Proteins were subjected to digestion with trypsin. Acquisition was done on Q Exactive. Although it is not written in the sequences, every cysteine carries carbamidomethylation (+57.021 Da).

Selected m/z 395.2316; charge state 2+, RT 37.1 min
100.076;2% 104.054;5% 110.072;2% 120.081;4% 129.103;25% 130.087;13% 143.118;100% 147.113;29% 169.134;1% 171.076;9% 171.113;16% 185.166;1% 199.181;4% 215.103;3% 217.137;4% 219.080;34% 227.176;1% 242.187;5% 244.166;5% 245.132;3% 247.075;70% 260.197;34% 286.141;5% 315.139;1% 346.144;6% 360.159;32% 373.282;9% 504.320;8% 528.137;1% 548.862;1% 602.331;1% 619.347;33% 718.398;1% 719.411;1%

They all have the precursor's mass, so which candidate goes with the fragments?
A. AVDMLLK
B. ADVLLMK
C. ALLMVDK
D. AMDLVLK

Answer: A
b and y ions matched in the spectrum: 7 for A, 3 for B, 1 for C and 2 for D.

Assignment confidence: confident
Assignments:
mz,ion
104.054,imm(M)
129.103,y1-H2O
130.087,y1-NH3
143.118,a2
147.113,y1
171.113,b2
199.181,int LL-CO
215.103,int VD
217.137,int ML-CO
219.080,int DM-CO
227.176,int LL
242.187,y2-H2O
245.132,int ML
247.075,int DM
260.197,y2
286.141,b3
346.144,int VDM
360.159,int DML
373.282,y3
504.320,y4
619.347,y5